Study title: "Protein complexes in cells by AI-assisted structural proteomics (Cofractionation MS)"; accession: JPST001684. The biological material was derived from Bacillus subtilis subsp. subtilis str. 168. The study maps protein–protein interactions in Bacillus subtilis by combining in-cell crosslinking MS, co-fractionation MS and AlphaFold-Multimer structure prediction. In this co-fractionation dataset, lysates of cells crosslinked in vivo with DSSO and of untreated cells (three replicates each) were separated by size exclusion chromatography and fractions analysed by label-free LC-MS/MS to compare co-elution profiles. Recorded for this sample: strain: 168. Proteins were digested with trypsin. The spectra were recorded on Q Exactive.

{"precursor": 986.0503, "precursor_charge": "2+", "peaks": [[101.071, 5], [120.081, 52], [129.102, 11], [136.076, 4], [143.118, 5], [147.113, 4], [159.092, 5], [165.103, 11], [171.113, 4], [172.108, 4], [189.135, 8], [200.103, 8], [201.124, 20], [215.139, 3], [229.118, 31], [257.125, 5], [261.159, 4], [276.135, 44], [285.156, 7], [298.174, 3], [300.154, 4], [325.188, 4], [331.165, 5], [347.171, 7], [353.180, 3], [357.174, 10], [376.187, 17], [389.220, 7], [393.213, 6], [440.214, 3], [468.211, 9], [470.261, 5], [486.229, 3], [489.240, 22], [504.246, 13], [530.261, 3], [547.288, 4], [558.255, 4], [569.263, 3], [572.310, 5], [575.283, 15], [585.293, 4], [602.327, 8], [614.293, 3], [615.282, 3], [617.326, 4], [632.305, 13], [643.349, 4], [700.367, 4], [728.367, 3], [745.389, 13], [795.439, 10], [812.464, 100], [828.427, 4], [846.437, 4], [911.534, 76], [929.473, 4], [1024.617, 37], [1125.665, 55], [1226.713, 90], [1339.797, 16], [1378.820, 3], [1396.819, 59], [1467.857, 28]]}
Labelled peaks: 189.135 y1, 489.240 y5, 602.327 y6, 812.464 y8, 911.534 y9, 1024.617 y10, 1125.665 y11, 1226.713 y12, 1339.797 y13, 1396.819 y14, 1467.857 y15, 229.118 b2, 376.187 b3, 504.246 b4, 575.283 b5, 632.305 b6, 745.389 b7, 846.437 b8, 172.108 y1-NH3, 795.439 y8-NH3, 1378.820 y14-H2O, 558.255 b5-NH3, 614.293 b6-H2O, 615.282 b6-NH3, 728.367 b7-NH3, 828.427 b8-H2O, 929.473 b9-H2O, 201.124 a2, 547.288 a5, 143.118 internal GL-CO, 171.113 internal GL, 200.103 internal QA, 215.139 internal LT, 257.125 internal QAG, 261.159 internal LF, 276.135 internal FQ, 285.156 internal IGGG, 347.171 internal FQA, 389.220 internal LFQ, 101.071 imm(Q), 120.081 imm(F)
Candidate: DLFQAGLTTIVPIIGGGER[Methyl]
Chance of being right: 80%
Also possible: DLFQAGLTTIVPIIGGGE[Methyl]R, probability 5%
Localization is not certain.
Protein: Global transcriptional regulator CodY (codY, P39779)
Observed mass: 1970.086 Da